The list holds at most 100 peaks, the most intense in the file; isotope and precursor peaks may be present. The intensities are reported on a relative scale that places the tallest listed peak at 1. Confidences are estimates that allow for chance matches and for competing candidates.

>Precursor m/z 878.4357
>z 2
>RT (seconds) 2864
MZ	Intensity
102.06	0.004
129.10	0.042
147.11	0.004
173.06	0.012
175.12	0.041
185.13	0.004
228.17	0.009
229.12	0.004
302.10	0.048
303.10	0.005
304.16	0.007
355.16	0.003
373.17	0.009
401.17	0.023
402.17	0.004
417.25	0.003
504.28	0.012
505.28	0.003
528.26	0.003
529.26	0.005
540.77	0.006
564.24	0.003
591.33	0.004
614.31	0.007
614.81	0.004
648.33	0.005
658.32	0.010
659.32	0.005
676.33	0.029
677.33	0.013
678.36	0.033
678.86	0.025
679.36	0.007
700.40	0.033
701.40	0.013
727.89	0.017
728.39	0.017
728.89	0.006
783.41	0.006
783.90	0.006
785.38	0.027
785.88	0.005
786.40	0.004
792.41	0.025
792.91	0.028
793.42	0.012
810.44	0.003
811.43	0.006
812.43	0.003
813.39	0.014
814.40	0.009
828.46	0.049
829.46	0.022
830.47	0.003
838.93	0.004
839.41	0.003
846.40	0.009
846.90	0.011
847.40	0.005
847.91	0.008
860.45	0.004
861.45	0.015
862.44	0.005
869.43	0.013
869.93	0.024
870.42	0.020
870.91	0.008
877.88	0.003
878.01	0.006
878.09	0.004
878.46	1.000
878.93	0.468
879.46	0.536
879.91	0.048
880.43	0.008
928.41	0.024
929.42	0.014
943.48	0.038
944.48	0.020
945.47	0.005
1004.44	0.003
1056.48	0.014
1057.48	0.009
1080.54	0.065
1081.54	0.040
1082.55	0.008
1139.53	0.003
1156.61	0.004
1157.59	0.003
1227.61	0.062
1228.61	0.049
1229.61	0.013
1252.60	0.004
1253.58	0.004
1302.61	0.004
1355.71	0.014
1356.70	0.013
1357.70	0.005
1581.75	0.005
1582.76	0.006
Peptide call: GDEVKFHDQPVSIER - 0.99
Modifications: none
Chemical formula: C76H118N22O26
Intensity explained: 32%
Cleavages seen: 12 of 14
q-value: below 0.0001
What each peak is: 175.12 -> y(1)+, 304.16 -> y(2)+, 417.25 -> y(3)+, 504.28 -> y(4)+, 700.40 -> y(6)+, 828.46 -> y(7)+, 943.48 -> y(8)+, 1080.54 -> y(9)+, 540.77 -> y(9)++, 1227.61 -> y(10)+, 614.31 -> y(10)++, 1355.71 -> y(11)+, 678.36 -> y(11)++, 727.89 -> y(12)++, 792.41 -> y(13)++, 173.06 -> b(2)+, 302.10 -> b(3)+, 401.17 -> b(4)+, 529.26 -> b(5)+, 676.33 -> b(6)+, 813.39 -> b(7)+, 928.41 -> b(8)+, 1056.48 -> b(9)+, 1252.60 -> b(11)+, 1581.75 -> b(14)+, 810.44 -> y(7)-H2O+, 811.43 -> y(7)-NH3+, 783.41 -> y(13)-H2O++, 783.90 -> y(13)-NH3++, 658.32 -> b(6)-H2O+, 373.17 -> a(4)+, 648.33 -> a(6)+, 869.43 -> prec-H2O++, 869.93 -> prec-NH3++, 228.17 -> VK internal, 229.12 -> EV internal, 528.26 -> KFHD internal, 102.06 -> imm E, 303.10 -> b(3)+ 13C, 402.17 -> b(4)+ 13C, 505.28 -> y(4)+ 13C, 614.81 -> y(10)++ 13C, 659.32 -> b(6)-H2O+ 13C, 677.33 -> b(6)+ 13C, 678.86 -> y(11)++ 13C, 679.36 -> y(11)++ 13C2, 701.40 -> y(6)+ 13C, 728.39 -> y(12)++ 13C, 728.89 -> y(12)++ 13C2, 792.91 -> y(13)++ 13C, 793.42 -> y(13)++ 13C2, 812.43 -> y(7)-NH3+ 13C, 814.40 -> b(7)+ 13C, 829.46 -> y(7)+ 13C, 830.47 -> y(7)+ 13C2, 870.42 -> prec-NH3++ 13C, 929.42 -> b(8)+ 13C, 944.48 -> y(8)+ 13C, 1057.48 -> b(9)+ 13C, 1081.54 -> y(9)+ 13C, 1082.55 -> y(9)+ 13C2, 1228.61 -> y(10)+ 13C, 1229.61 -> y(10)+ 13C2, 1356.70 -> y(11)+ 13C, 1582.76 -> b(14)+ 13C

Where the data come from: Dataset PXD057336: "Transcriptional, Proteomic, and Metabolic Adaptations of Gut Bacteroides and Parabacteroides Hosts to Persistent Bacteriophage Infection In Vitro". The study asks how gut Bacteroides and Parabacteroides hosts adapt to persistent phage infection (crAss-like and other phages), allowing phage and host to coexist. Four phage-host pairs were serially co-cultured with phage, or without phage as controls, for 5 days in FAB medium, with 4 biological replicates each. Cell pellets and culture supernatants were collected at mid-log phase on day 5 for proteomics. The peptides come from proteins digested with trypsin. Acquisition: HCD on Orbitrap Exploris 480.